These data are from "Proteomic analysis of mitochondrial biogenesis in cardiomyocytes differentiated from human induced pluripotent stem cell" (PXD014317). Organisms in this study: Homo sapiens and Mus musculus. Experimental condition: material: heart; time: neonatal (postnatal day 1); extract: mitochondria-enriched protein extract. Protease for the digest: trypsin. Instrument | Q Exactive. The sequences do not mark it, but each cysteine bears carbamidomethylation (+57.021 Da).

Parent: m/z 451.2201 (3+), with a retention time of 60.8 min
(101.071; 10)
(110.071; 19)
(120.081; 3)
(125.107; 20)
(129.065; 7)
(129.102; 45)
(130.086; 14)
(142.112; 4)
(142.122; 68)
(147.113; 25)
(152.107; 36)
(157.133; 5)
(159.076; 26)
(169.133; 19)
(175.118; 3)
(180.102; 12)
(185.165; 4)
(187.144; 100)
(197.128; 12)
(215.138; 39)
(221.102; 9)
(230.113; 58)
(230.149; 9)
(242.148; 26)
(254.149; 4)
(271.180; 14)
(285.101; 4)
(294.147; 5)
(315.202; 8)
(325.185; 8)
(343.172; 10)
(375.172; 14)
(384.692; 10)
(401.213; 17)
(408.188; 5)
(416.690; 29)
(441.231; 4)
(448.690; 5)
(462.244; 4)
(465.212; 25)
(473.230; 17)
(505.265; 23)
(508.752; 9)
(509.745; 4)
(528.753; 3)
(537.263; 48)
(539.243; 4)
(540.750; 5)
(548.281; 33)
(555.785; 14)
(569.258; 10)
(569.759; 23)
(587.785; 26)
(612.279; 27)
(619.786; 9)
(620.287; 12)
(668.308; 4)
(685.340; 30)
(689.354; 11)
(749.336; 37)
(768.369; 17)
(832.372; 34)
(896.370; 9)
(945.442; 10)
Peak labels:
110.07	immonium H
120.08	immonium F
129.10	y1-H2O
130.09	y1-NH3
147.11	y1
187.14	a2
197.13	b2-H2O
215.14	b2
230.11	int(TGA)
230.15	y2-CH4SO
242.15	int(GAI)
254.15	b3-H2O
294.15	y2
325.19	b4-H2O
343.17	y6-CH4SO(2+)
375.17	y6(2+)
401.21	y4-CH4SO
408.19	y3
416.69	y7-CH4SO(2+)
448.69	y7(2+)
465.21	y4
508.75	y9-CH4SO(2+)
537.26	y10-CH4SO(2+)
540.75	y9(2+)
548.28	y5-CH4SO
569.26	y10(2+)
587.79	y11-CH4SO(2+)
612.28	y5
619.79	y11(2+)
620.29	y11(2+) isotope
685.34	y6-CH4SO
749.34	y6
832.37	y7-CH4SO
896.37	y7
Peptide: LTGAIM[+15.9949]HFGNM[+15.9949]K - very strong, 99%
Modified residues: oxidation on M6 and oxidation on M11 | Elemental formula: C58H94N16O17S2 | Monoisotopic mass: 1350.6424 Da | Precursor error: -2.9 ppm | Explained intensity: 66% | Observed mass: 1350.638 Da